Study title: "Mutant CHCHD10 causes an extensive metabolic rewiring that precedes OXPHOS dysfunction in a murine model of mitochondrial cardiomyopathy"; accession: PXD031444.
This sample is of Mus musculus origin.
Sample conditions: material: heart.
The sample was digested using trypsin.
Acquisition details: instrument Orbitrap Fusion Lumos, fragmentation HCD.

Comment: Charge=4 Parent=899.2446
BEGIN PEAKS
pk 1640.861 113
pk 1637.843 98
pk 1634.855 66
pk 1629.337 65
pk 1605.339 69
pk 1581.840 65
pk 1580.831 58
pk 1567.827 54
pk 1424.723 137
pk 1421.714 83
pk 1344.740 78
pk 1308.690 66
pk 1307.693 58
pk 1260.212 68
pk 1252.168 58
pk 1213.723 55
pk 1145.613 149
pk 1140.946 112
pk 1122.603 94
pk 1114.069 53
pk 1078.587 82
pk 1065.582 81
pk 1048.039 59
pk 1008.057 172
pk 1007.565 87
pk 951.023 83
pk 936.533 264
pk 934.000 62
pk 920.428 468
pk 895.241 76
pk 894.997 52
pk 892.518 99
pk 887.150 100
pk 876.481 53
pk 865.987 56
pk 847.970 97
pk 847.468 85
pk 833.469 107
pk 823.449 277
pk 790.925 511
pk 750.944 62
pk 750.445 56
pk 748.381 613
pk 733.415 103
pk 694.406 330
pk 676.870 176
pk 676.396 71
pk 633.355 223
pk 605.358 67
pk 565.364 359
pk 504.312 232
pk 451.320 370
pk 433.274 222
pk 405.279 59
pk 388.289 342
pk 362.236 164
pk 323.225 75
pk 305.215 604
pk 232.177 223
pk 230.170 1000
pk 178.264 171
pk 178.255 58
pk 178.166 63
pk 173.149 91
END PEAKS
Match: [TMTpro]-GAAEDGDK[TMTpro]LDIGNTEMK[TMTpro]LEENK[TMTpro] (0.99)
Intensity explained: 58%
Backbone bonds with an ion: 16 of 21
Protein match: B-cell receptor-associated protein 31 (Bcap31, Q61335)
Residues: 160-181
Species: Mus musculus
Ion assignments:
m/z 305.215: cleaved tag
m/z 362.236: b1
m/z 405.279: a2
m/z 433.274: b2
m/z 451.320: y1
m/z 504.312: b3
m/z 565.364: y2
m/z 605.358: a4
m/z 633.355: b4
m/z 676.396: y3-H2O
m/z 676.870: b8++
m/z 694.406: y3
m/z 733.415: b9++
m/z 748.381: b5
m/z 750.445: y7++
m/z 750.944: y7++ iso1
m/z 790.925: b10++
m/z 823.449: y4
m/z 847.468: b11++
m/z 847.970: b11++ iso1
m/z 920.428: b7
m/z 936.533: y5
m/z 951.023: y11++
m/z 1007.565: y12++
m/z 1008.057: y12++ iso1
m/z 1048.039: b15++
m/z 1580.831: b10
m/z 1581.840: b10 iso1